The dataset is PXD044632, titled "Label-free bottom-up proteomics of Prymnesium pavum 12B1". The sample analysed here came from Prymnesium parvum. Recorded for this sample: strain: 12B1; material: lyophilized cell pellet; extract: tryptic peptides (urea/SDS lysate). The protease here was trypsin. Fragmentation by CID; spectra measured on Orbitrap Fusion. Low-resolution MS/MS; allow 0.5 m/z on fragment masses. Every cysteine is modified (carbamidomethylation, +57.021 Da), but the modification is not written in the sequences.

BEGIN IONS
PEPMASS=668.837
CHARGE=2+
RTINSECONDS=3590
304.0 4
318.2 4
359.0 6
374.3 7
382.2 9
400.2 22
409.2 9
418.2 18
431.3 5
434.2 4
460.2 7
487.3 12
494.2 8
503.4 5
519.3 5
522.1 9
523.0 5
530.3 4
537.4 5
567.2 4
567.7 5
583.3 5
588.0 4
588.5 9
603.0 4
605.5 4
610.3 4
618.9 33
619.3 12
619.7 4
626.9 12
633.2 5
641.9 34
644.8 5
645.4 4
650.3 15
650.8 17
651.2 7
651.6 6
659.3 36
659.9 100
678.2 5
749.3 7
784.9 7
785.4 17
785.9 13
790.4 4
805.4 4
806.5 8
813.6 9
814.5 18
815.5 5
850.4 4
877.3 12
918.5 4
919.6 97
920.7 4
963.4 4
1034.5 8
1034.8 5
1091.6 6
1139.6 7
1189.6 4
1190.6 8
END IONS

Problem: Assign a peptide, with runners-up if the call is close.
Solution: GGTSDPYATLQVK
Match confidence: 99%

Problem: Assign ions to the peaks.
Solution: 374.3 y3, 400.2 b5-H2O, 418.2 b5, 487.3 y4, 588.5 y5, 650.3 a7, 659.3 y6, 659.9 precursor-H2O(2+), 678.2 b7, 749.3 b8, 805.4 y7-NH3, 850.4 b9, 919.6 y8, 920.7 y8 M+1, 963.4 b10, 1034.5 y9, 1091.6 b11, 1190.6 b12

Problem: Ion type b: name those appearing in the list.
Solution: b5, b7, b8, b9, b10, b11 and b12.